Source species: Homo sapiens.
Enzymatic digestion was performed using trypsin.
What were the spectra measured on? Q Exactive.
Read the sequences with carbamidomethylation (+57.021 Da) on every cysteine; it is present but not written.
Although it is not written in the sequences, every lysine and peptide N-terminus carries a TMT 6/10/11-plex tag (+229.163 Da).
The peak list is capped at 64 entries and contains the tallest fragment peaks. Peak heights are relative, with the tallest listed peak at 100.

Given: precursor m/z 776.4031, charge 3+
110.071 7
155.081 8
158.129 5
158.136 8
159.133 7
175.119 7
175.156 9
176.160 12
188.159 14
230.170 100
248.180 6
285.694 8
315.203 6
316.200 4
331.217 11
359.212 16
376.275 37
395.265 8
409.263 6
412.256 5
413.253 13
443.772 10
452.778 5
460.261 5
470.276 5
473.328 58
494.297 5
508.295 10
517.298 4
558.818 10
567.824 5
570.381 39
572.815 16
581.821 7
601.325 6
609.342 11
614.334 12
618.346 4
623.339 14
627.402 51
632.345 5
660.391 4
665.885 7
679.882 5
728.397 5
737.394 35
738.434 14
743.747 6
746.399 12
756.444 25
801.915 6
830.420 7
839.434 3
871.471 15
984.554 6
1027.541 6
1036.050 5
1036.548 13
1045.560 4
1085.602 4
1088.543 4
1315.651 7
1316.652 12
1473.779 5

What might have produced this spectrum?
ETKS(+79.97)EETLDEGPPK, probability 0.98

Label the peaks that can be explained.
230.170: tag ion, 473.328: y2, 627.402: y4, 570.381: y3, 376.275: y1, 737.394: b9-H3PO4²⁺, 756.444: y5, 359.212: b1, 572.815: b6-H3PO4²⁺, 871.471: y6, 623.339: b7-H3PO4²⁺, 738.434: y5-H2O, 331.217: a1, 443.772: b4-H3PO4²⁺, 508.295: b5-H3PO4²⁺, 285.694: y3²⁺, 155.081: int. GP, 830.420: b11-H3PO4²⁺, 801.915: b10-H3PO4²⁺, 743.747: parent-H3PO4³⁺, 984.554: y7, 409.263: b3²⁺, 460.261: b2, 1473.779: b9-H3PO4, 679.882: b8-H3PO4²⁺, 1085.602: y8

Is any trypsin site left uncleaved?
1, after K3.

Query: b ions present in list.
b1, b2 and b3.

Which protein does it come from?
Peptidyl-prolyl cis-trans isomerase FKBP3 (FKBP3, Q00688), residues 97 to 110.

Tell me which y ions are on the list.
y1, y2, y3, y4, y5, y6, y7 and y8.